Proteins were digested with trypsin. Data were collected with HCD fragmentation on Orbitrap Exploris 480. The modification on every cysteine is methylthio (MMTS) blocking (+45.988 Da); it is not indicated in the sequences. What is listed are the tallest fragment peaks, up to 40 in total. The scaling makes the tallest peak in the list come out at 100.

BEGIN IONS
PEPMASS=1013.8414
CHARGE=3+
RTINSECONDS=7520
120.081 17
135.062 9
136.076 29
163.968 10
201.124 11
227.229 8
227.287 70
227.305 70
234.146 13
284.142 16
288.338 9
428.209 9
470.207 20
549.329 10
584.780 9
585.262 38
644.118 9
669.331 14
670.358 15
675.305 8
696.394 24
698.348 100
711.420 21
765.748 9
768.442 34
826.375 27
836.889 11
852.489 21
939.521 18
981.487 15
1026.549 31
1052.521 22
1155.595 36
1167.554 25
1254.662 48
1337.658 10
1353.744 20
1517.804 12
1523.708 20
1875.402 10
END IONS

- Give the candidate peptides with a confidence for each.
  RDPSEIPWADLGADYVVESSGVFTTLSK
Match probability: 0.90

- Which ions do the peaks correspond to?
  120.081 imm F
136.076 imm Y
201.124 int LS
234.146 y2
284.142 int PW
470.207 int PWAD
549.329 y5
585.262 b5
669.331 b12++
670.358 a6
696.394 y6
698.348 b6
852.489 y8
939.521 y9
981.487 b8
1026.549 y10
1052.521 b9
1155.595 y11
1167.554 b10
1254.662 y12
1337.658 b12
1353.744 y13
1523.708 b14

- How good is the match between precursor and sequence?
  m/z (calc) = 1013.8364; error = +5.0 ppm.

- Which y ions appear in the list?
  y2, y5, y6, y8, y9, y10, y11, y12 and y13.